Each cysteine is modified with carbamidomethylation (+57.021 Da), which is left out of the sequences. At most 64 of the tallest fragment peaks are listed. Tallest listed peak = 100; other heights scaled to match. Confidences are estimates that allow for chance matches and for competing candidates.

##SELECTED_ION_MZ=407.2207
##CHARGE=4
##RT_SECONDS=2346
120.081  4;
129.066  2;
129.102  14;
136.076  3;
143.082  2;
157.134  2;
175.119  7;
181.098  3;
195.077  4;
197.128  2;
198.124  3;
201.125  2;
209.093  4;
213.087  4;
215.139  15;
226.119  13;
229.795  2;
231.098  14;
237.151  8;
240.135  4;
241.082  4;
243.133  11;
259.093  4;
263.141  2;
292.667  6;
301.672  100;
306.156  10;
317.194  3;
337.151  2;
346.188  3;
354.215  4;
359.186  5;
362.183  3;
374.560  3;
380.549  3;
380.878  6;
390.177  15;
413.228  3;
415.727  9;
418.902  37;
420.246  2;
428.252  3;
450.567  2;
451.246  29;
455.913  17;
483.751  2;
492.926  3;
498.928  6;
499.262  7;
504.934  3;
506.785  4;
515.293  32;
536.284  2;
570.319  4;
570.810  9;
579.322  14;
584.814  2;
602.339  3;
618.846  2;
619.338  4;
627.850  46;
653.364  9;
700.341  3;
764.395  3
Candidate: LEEPQKALDERAAR
Estimated probability: 99%
Molecular formula: C68H116N22O24
Cleavages seen: 12 of 13
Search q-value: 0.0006
From protein: Fatty acid synthase (LOC113498344, A0A7E5W0P0)
Neutral mass: 1624.854 Da
Cleavage: one end was not made by the enzyme
Residues whose order the peaks leave open: none
Fragment annotation:
* 143.082 = internal AA
* 175.119 = y1
* 198.124 = internal PQ-28
* 215.139 = a2
* 226.119 = internal PQ
* 231.098 = internal EE-28
* 237.151 = y4^2
* 241.082 = internal EE-18
* 243.133 = b2
* 259.093 = internal EE
* 292.667 = y5-18^2
* 301.672 = y5^2
* 317.194 = y3
* 354.215 = internal PQK
* 359.186 = y6^2
* 415.727 = y7^2
* 418.902 = y11^3
* 428.252 = internal KALD
* 451.246 = y8^2
* 504.934 = y13^3
* 506.785 = y9-17^2
* 515.293 = y9^2
* 570.319 = y10-18^2
* 570.810 = y10-17^2
* 579.322 = y10^2
* 602.339 = y5
* 618.846 = y11-18^2
* 619.338 = y11-17^2
* 627.850 = y11^2
* 653.364 = internal PQKALD
* 700.341 = y6-17

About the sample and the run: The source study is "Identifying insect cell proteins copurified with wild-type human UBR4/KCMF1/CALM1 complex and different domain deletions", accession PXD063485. Biological source: Trichoplusia ni. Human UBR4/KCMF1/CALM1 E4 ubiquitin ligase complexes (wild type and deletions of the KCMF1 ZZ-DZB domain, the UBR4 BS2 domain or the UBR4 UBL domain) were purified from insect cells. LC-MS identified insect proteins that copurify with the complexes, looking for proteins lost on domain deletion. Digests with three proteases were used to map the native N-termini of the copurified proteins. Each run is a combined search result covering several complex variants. The sample: strain: High Five cells; material: purified recombinant human UBR4/KCMF1/CALM1 complex with copurified insect proteins; extract: HisTrap affinity and size-exclusion purification. Digestion was done with Asp-N. Precursors were fragmented using HCD; instrument: Orbitrap Exploris 480.